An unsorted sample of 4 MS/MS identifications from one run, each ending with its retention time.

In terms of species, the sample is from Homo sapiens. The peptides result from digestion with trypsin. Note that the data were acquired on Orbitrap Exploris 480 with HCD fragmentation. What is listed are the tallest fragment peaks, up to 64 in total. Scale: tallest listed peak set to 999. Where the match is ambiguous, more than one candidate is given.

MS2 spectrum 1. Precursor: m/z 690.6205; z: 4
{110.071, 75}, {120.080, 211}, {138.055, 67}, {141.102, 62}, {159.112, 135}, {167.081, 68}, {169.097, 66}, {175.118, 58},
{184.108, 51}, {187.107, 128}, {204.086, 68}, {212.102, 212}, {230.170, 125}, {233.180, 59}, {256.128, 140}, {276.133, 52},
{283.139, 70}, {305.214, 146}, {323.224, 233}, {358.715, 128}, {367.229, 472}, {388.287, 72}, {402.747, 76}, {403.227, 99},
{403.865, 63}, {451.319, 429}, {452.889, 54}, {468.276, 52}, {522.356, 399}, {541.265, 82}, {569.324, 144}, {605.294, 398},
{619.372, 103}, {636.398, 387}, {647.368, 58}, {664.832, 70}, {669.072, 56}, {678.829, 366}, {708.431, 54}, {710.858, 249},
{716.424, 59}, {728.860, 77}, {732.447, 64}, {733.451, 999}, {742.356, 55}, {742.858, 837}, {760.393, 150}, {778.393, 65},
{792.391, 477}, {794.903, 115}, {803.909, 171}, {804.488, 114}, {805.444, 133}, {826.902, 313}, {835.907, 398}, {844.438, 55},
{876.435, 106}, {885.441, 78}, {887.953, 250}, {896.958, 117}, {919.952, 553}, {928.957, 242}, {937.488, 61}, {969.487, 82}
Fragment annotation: 733.451 -> y4; 742.858 -> b10++; 919.952 -> b14-H2O++; 792.391 -> b11++; 367.229 -> y4++; 451.319 -> y1; 522.356 -> y2; 835.907 -> b12++; 605.294 -> b8++; 636.398 -> y3; 678.829 -> b9++; 826.902 -> b12-H2O++; 928.957 -> b14++; 212.102 -> int(PN); 120.080 -> imm. F; 305.214 -> whole tag; 159.112 -> int(VS-CO); 805.444 -> b5; 358.715 -> y4-NH3++; 187.107 -> int(VS); 804.488 -> y5; 876.435 -> b13-H2O++; 619.372 -> y3-NH3; 403.227 -> b5++; 541.265 -> b7++; 969.487 -> b15-H2O++; 885.441 -> b13++; 402.747 -> y5++; 283.139 -> int(APN); 169.097 -> int(AP); 141.102 -> int(AP-CO); 716.424 -> y4-NH3; 276.133 -> int(QF); 184.108 -> int(PN-CO)
Sequence: (tmtpro)-ATGRN(deam)M(ox)EQFQVSVSVAPNAK(tmtpro)
Match confidence: 95%
Elution time: 68.0 minutes

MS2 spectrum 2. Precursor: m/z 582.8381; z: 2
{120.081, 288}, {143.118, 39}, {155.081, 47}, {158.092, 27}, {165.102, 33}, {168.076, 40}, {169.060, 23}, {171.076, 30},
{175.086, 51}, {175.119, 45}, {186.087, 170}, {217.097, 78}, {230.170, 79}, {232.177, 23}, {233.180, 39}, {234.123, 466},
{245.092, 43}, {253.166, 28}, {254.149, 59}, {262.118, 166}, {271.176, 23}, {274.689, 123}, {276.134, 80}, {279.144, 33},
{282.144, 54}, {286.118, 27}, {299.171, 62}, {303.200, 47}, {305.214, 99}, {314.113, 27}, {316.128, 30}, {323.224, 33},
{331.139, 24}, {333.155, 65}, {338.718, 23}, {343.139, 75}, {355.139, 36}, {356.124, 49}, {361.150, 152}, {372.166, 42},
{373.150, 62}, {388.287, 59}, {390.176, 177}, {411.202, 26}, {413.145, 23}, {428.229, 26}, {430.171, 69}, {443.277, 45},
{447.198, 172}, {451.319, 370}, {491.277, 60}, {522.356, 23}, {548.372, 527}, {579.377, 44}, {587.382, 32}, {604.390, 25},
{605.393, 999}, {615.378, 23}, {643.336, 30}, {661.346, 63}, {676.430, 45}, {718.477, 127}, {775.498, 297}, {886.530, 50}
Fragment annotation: 605.393 -> y3; 548.372 -> y2; 234.123 -> a2; 451.319 -> y1; 775.498 -> y5; 120.081 -> imm. F; 390.176 -> b3; 447.198 -> b4; 186.087 -> int(QG); 262.118 -> b2; 718.477 -> y4; 305.214 -> whole tag; 276.134 -> int(FQ); 430.171 -> b4-NH3; 333.155 -> int(FQG); 373.150 -> b3-NH3; 299.171 -> int(QGI); 886.530 -> y6-NH3; 155.081 -> int(GP); 245.092 -> b2-NH3; 372.166 -> b3-H2O; 587.382 -> y3-H2O; 158.092 -> int(QG-CO)
Sequence: NFQGIGPK(tmtpro)
Match confidence: 99%
Elution time: 48.6 minutes

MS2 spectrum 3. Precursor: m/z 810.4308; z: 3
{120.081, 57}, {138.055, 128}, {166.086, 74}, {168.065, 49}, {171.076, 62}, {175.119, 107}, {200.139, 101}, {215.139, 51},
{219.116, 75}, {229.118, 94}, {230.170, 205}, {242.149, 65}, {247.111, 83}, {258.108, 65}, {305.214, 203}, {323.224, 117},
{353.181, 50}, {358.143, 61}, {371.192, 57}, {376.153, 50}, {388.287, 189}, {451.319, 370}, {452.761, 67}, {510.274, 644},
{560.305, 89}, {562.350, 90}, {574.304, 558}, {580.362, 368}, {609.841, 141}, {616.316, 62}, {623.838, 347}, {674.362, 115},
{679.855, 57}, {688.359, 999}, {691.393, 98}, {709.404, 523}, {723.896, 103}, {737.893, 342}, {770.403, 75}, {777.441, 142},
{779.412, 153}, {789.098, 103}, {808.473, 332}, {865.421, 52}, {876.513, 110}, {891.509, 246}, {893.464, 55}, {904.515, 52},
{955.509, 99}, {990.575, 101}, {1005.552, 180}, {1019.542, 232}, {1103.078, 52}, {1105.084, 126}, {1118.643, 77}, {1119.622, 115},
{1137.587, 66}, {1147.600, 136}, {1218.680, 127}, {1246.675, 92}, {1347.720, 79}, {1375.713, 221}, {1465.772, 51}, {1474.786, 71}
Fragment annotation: 688.359 -> b10++; 510.274 -> b7++; 574.304 -> b8++; 709.404 -> y3; 451.319 -> y1; 580.362 -> y2; 623.838 -> b9++; 737.893 -> b11++; 808.473 -> y4; 891.509 -> y5-CH4SO; 1019.542 -> b7; 1375.713 -> b10; 305.214 -> whole tag; 1147.600 -> b8; 1218.680 -> a9; 1119.622 -> y7-CH4SO; 789.098 -> precursor-CH4SO+++; 990.575 -> y6-CH4SO; 955.509 -> y5; 691.393 -> y3-H2O; 229.118 -> int(VE); 1246.675 -> b9; 562.350 -> y2-H2O; 247.111 -> int(VM(ox)); 1347.720 -> a10; 219.116 -> int(VM(ox)-CO); 1474.786 -> b11; 452.761 -> b6++; 358.143 -> int(EVM(ox)-H2O); 904.515 -> b6; 376.153 -> int(EVM(ox))
Sequence: (tmtpro)-RGSIGEN(deam)QVEVM(ox)VEEK(tmtpro)
Match confidence: 99%
Elution time: 58.5 minutes

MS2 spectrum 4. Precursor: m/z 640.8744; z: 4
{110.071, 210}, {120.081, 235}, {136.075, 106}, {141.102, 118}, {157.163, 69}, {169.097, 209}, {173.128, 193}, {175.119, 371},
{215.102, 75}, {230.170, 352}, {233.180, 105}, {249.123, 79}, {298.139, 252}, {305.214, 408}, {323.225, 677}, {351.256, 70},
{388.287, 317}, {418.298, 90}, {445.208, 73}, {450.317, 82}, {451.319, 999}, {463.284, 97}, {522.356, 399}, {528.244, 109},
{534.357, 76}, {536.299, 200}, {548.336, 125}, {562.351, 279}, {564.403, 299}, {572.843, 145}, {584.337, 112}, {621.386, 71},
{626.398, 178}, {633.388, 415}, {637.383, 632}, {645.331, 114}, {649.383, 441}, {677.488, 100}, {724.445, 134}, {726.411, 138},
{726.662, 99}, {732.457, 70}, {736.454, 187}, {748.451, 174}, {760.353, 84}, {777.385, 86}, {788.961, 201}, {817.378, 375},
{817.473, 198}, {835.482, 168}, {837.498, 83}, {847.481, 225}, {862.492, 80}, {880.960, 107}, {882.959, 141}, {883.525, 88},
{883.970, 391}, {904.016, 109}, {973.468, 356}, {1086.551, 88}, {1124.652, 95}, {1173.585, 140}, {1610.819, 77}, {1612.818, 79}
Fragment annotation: 451.319 -> y1; 637.383 -> y3; 633.388 -> b4; 305.214 -> whole tag; 522.356 -> y2; 562.351 -> b3; 298.139 -> int(PAE); 120.081 -> imm. F; 847.481 -> b6; 788.961 -> b10++; 736.454 -> y4; 724.445 -> b9++; 904.016 -> b12-H2O++; 463.284 -> b2; 837.498 -> y5; 862.492 -> b11++; 534.357 -> a3; 445.208 -> int(PAEF); 732.457 -> b5
Sequence: (tmtpro)-TGVAVN(deam)K(tmtpro)PAEFTVDAK(tmtpro)
Match confidence: 99%
Elution time: 74.4 minutes